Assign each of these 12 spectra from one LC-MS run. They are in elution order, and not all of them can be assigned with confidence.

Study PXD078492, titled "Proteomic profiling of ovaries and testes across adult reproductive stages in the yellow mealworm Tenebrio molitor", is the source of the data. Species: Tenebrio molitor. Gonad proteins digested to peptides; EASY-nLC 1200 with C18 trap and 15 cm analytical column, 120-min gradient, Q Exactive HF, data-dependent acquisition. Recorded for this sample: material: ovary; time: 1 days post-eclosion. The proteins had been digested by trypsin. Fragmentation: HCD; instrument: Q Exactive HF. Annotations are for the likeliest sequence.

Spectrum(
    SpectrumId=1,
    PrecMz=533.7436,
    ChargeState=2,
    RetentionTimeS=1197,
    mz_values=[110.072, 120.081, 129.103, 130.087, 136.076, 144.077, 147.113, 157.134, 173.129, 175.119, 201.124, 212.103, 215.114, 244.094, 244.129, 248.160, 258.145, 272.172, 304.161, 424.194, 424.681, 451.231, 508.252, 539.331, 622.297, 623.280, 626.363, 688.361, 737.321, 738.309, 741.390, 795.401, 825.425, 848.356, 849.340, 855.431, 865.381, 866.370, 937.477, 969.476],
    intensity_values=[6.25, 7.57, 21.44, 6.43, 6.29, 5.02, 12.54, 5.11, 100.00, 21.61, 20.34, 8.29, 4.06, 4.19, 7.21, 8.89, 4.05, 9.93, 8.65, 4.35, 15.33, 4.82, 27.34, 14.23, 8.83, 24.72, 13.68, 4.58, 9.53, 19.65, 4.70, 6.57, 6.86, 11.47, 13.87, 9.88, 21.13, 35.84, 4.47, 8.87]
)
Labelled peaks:
m/z 175.119: y1
m/z 304.161: y2
m/z 451.231: y3
m/z 508.252: y4
m/z 623.280: y5
m/z 738.309: y6
m/z 866.370: y7
m/z 201.124: b2
m/z 848.356: y7-H2O
m/z 849.340: y7-NH3
m/z 424.681: y7-H2O^2
m/z 173.129: a2
m/z 244.094: internal-QD
m/z 120.081: Imm-F
First choice: TVQDN[+0.9840]GFER (confidence 98%)
Modifications: deamidation on N5; Species: Tenebrio molitor

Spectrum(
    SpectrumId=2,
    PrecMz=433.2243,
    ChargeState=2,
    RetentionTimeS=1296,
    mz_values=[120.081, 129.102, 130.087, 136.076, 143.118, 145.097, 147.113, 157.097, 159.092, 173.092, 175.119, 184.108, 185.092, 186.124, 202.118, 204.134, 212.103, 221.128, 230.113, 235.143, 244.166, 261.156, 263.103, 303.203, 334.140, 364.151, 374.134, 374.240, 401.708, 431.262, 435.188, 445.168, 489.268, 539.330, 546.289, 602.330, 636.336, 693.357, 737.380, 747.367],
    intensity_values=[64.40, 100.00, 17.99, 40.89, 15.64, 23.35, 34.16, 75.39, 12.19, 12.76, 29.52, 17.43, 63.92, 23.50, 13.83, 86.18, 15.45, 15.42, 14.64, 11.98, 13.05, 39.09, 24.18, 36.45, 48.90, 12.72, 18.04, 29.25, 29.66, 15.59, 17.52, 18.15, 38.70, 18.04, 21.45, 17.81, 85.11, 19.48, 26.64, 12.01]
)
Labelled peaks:
m/z 147.113: y1
m/z 204.134: y2
m/z 303.203: y3
m/z 374.240: y4
m/z 489.268: y5
m/z 636.336: y6
m/z 737.380: y7
m/z 230.113: b2
m/z 129.102: y1-H2O
m/z 130.087: y1-NH3
m/z 186.124: y2-H2O
m/z 212.103: b2-H2O
m/z 202.118: a2
m/z 334.140: internal-FDA
m/z 364.151: internal-TFD
m/z 435.188: internal-TFDA
m/z 120.081: Imm-F
First choice: [+57.0215]-ATFDAVGK (confidence 75%)

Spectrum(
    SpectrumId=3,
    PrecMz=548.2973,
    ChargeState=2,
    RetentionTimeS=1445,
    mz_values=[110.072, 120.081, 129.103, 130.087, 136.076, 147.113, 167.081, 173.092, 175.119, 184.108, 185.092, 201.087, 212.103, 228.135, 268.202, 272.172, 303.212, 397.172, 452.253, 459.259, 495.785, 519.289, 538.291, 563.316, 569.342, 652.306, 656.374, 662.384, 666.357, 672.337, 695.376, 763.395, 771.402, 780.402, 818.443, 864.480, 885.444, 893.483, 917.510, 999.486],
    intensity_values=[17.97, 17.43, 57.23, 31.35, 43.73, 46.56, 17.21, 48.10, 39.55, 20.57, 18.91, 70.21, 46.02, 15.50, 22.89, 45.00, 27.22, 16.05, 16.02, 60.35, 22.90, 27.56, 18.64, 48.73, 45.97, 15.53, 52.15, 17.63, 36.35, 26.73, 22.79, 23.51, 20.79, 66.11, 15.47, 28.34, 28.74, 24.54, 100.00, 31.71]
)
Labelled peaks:
m/z 175.119: y1
m/z 563.316: y5
m/z 662.384: y6
m/z 864.480: y8
m/z 212.103: b2-H2O
m/z 538.291: precursor-H2O^2
First choice: QTTTVTLSSR with an M+2 precursor (confidence 80%)

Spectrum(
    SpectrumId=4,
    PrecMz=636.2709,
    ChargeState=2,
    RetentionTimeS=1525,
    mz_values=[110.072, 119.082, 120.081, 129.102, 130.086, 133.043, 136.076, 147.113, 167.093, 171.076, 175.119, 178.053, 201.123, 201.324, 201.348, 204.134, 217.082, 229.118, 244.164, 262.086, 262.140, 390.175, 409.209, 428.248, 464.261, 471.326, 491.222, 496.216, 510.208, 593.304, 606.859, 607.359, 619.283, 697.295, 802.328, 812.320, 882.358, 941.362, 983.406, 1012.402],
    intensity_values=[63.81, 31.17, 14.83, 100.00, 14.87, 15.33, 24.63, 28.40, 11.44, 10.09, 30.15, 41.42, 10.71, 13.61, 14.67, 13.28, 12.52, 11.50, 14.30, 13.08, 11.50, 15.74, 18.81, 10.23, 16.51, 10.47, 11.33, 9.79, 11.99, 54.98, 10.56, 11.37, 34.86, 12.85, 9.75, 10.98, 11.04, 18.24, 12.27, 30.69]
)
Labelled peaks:
m/z 390.175: y3
m/z 491.222: y4
m/z 983.406: y8
m/z 882.358: b7
m/z 510.208: b8^2
m/z 133.043: a1
m/z 110.072: Imm-H
m/z 136.076: Imm-Y
First choice: C[+57.0215]KDDVYTHAY (confidence 65%)

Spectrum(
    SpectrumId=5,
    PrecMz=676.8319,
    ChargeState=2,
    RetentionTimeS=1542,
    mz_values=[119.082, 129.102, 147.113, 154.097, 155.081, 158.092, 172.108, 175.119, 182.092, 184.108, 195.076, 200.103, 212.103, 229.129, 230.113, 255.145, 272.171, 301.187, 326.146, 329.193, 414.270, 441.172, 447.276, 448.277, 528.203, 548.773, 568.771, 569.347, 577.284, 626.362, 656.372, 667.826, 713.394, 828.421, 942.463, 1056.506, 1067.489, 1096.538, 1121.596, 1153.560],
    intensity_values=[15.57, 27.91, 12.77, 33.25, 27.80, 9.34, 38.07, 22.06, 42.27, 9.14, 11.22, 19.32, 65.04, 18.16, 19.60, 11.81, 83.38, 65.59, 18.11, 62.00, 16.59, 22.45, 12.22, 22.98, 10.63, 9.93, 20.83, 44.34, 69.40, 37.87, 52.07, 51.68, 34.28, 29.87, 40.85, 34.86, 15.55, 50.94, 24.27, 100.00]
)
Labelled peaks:
m/z 175.119: y1
m/z 272.171: y2
m/z 656.372: y6
m/z 828.421: y7
m/z 942.463: y8
m/z 1056.506: y9
m/z 1153.560: y10
m/z 577.284: y10^2
m/z 200.103: b2
m/z 158.092: y1-NH3
m/z 255.145: y2-NH3
m/z 568.771: y10-NH3^2
m/z 182.092: b2-H2O
m/z 172.108: a2
m/z 667.826: precursor-H2O^2
m/z 184.108: internal-PN-CO
m/z 212.103: internal-PN
m/z 326.146: internal-PNN
First choice: QAPNND[+57.0215]SPTVPR (confidence 70%)

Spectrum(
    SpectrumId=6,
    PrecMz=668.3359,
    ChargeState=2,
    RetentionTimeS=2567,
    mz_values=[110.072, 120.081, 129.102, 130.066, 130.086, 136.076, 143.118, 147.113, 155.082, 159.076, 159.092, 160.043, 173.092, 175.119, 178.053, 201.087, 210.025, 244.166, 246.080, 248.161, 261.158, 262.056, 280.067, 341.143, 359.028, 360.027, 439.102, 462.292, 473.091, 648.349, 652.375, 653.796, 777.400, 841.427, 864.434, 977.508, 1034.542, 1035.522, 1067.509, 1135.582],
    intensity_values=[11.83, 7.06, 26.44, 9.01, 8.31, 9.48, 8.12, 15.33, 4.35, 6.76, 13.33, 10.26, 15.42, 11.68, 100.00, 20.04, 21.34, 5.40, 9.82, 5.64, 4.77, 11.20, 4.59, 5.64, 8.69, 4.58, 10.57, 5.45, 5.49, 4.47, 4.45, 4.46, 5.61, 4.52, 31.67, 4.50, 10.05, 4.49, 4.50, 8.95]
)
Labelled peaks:
m/z 147.113: y1
m/z 248.161: y2
m/z 462.292: y4
m/z 648.349: y5
m/z 777.400: y6
m/z 864.434: y7
m/z 977.508: y8
m/z 1034.542: y9
m/z 1135.582: y10
m/z 201.087: b2
m/z 129.102: y1-H2O
m/z 130.086: y1-NH3
m/z 341.143: b4-H2O
m/z 173.092: a2
First choice: AETGISEE[+57.0215]TLTK (confidence 60%); or AETGISE[+57.0215]ETLTK (confidence 10%)
Localization is not certain.

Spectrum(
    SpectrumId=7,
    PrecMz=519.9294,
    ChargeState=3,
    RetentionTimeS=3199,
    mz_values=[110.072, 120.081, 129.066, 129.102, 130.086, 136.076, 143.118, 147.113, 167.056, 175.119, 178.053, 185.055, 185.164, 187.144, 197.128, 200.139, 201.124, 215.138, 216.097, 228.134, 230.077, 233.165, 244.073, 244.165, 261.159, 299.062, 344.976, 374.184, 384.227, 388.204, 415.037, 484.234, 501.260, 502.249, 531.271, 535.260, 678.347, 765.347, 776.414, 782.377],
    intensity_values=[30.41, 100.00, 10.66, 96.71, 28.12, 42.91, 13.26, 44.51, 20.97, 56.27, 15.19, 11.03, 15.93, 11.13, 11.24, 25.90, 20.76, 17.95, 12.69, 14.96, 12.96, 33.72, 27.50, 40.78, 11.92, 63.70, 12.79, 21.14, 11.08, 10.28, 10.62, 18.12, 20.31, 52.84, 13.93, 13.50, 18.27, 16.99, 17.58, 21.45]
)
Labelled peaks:
m/z 147.113: y1
m/z 244.165: y2
m/z 531.271: y5
m/z 678.347: y6
m/z 388.204: y7^2
m/z 230.077: b2
m/z 782.377: b7
m/z 129.102: y1-H2O
m/z 130.086: y1-NH3
m/z 384.227: y4-H2O
m/z 765.347: b7-NH3
m/z 120.081: Imm-F
First choice: DNLRPEGPFEGTPK with an M+1 precursor (confidence 90%)
Modifications: none; Species: Tenebrio molitor

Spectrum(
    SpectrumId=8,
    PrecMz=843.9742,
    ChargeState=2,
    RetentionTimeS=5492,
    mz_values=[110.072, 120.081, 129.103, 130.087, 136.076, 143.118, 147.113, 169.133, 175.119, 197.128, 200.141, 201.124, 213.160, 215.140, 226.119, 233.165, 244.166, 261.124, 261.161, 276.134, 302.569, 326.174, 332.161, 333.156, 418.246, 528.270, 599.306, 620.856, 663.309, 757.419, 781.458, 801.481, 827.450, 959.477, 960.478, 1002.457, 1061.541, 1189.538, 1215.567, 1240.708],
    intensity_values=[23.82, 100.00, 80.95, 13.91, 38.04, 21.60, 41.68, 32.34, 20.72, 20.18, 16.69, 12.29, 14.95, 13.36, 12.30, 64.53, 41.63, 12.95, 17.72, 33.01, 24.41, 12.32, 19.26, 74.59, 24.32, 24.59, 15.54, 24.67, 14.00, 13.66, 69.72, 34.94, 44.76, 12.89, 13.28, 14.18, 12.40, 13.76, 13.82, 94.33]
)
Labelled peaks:
m/z 175.119: y1
m/z 781.458: y7
m/z 1240.708: y11
m/z 620.856: y11^2
m/z 276.134: b2
m/z 333.156: b3
m/z 332.161: internal-PYA
m/z 120.081: Imm-F
m/z 136.076: Imm-Y
First choice: FQGIPYAKPPIGELR with an M+1 precursor (confidence 35%); or FQGIPYAKPPLGELR with an M+1 precursor (confidence 35%)
Mass alone cannot separate the I and L versions.

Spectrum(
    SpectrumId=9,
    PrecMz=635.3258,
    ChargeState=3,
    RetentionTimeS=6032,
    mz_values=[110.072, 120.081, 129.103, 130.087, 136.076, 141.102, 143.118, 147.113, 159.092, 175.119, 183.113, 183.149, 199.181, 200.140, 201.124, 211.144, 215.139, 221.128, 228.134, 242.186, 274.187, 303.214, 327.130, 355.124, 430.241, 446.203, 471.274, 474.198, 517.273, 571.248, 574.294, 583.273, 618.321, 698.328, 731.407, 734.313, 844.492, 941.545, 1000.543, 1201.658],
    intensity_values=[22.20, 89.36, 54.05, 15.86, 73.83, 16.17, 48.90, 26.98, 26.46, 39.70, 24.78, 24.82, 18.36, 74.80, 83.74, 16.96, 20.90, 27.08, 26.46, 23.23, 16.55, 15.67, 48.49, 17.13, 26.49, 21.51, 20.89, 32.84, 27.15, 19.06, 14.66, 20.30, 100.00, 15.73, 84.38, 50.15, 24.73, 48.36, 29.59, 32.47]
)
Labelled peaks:
m/z 147.113: y1
m/z 574.294: y11^2
m/z 242.186: b2
m/z 129.103: y1-H2O
m/z 130.087: y1-NH3
First choice: KLEQQQQASSKTDEGPK with an M+2 precursor (confidence 40%)

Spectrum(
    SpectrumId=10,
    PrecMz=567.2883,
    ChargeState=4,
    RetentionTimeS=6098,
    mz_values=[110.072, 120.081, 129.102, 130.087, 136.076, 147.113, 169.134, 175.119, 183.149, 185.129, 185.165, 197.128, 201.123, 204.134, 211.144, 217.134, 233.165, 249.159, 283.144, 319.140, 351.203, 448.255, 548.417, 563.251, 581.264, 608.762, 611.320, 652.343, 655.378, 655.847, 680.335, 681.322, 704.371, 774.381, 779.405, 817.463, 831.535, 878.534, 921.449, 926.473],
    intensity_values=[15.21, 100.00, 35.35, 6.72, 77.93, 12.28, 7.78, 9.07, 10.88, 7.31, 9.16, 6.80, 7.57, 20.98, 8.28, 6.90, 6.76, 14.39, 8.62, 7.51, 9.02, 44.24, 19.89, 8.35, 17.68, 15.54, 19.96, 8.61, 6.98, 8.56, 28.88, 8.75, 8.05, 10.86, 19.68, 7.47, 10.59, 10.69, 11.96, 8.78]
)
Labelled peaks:
m/z 147.113: y1
m/z 831.535: y7
m/z 129.102: y1-H2O
m/z 130.087: y1-NH3
m/z 110.072: Imm-H
m/z 120.081: Imm-F
m/z 136.076: Imm-Y
First choice: HDNPLVHN[+0.9840]EC[+57.0215]FAPIVYVLK (confidence 20%); or HDN[+0.9840]PLVHNEC[+57.0215]FAPIVYVLK (confidence 15%); or NYSDDIRVIIQLM[+15.9949]QYHNK (confidence 5%)

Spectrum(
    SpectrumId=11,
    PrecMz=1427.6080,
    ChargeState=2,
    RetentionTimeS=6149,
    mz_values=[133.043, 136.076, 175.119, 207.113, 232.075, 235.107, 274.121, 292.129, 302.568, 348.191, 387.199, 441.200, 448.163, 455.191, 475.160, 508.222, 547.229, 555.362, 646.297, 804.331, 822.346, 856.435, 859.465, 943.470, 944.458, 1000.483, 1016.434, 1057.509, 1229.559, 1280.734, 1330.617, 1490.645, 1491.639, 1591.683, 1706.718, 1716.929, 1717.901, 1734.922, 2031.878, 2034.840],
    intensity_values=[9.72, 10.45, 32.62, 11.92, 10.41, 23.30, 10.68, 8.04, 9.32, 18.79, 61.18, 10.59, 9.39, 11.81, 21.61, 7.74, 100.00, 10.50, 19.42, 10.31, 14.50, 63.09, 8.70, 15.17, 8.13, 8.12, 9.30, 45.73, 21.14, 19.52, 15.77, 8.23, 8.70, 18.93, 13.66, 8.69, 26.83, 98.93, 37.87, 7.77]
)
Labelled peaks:
m/z 175.119: y1
m/z 387.199: y3
m/z 547.229: y4
m/z 646.297: y5
m/z 856.435: y7
m/z 943.470: y8
m/z 1000.483: y9
m/z 1057.509: y10
m/z 1229.559: y12
m/z 1330.617: y13
m/z 1490.645: y14
m/z 1591.683: y15
m/z 1706.718: y16
m/z 2031.878: y19
m/z 1016.434: y19^2
m/z 235.107: b2
m/z 348.191: b3
m/z 508.222: b4
m/z 822.346: b8
m/z 804.331: b8-H2O
m/z 207.113: a2
m/z 232.075: internal-C[+57.0215]A
m/z 274.121: internal-IC[+57.0215]
m/z 441.200: internal-PDLD
m/z 133.043: Imm-C(cam)
m/z 1491.639: y14 13C
First choice: SFIC[+57.0215]AGGEPDLDTC[+57.0215]TGDGGSPLVC[+57.0215]PDR with an M+1 precursor (confidence 99%)
Modifications: carbamidomethylation on C4, carbamidomethylation on C14 and carbamidomethylation on C24

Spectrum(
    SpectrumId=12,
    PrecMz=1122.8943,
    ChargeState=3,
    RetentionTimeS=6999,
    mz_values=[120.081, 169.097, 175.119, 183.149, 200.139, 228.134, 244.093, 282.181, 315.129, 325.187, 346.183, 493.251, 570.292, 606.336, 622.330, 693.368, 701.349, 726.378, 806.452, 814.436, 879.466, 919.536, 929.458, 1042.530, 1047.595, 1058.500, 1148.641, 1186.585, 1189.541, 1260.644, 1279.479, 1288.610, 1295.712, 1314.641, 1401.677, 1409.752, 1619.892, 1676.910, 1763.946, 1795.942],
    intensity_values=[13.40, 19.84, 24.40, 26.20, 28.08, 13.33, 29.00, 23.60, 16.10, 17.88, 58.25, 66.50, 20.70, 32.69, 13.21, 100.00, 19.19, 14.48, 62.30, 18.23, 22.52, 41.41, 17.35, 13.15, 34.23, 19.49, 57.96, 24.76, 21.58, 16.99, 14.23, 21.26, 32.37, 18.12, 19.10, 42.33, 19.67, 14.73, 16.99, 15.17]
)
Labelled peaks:
m/z 175.119: y1
m/z 346.183: y3
m/z 493.251: y4
m/z 606.336: y5
m/z 693.368: y6
m/z 806.452: y7
m/z 919.536: y8
m/z 1047.595: y9
m/z 1148.641: y10
m/z 1295.712: y11
m/z 1409.752: y12
m/z 1619.892: y14
m/z 1676.910: y15
m/z 1763.946: y16
m/z 701.349: b6
m/z 814.436: b7
m/z 929.458: b8
m/z 1058.500: b9
m/z 1189.541: b10
m/z 1288.610: b11
m/z 200.139: internal-IN-CO
m/z 228.134: internal-IN
m/z 244.093: internal-NE
m/z 315.129: internal-NEA
m/z 325.187: internal-PIN
m/z 120.081: Imm-F
First choice: LSNEKELDEMVNEASGPINFTQLLSLFGNR with an M+1 precursor (confidence 95%)
Modifications: none; Species: Tenebrio molitor